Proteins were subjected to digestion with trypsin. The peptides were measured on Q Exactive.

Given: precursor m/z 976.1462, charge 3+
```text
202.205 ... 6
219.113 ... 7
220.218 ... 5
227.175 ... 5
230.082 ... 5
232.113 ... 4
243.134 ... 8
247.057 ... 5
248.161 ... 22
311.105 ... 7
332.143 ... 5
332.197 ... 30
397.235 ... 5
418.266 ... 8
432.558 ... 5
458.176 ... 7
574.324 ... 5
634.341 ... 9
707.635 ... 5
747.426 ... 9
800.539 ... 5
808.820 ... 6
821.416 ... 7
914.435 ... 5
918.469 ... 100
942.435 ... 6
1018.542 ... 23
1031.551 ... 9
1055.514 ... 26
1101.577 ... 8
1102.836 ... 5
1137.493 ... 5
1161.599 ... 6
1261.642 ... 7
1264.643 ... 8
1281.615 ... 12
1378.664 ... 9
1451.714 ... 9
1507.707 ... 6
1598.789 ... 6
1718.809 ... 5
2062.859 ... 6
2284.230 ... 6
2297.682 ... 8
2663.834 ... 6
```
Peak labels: y2 (248.161); y4 (418.266); y6 (634.341); y7 (747.426); y10 (1018.542); b2 (227.175); b8 (942.435); b9 (1055.514); b11 (1281.615); b13 (1451.714); b14 (1598.789); y11-CH4SO (1101.577); y12-CH4SO (1264.643); a8 (914.435); FYM(ox) internal (458.176)
Assignment: ILNGEYDHLPEVAFYM(ox)VGDISEAVTK
Certainty: highly likely, 90%
PTMs: oxidation on M16; Theoretical neutral mass: 2925.4106 Da; Mass error: +2.1 ppm; Matched intensity: 35%; Cleavages seen: 11 of 25; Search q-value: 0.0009; Neutral mass: 2925.417 Da; Order taken from the database: N3-H8, P10-E11, V12-A13, Y15-M16, V17-D19, S21-E22, A23-V24, T25-K26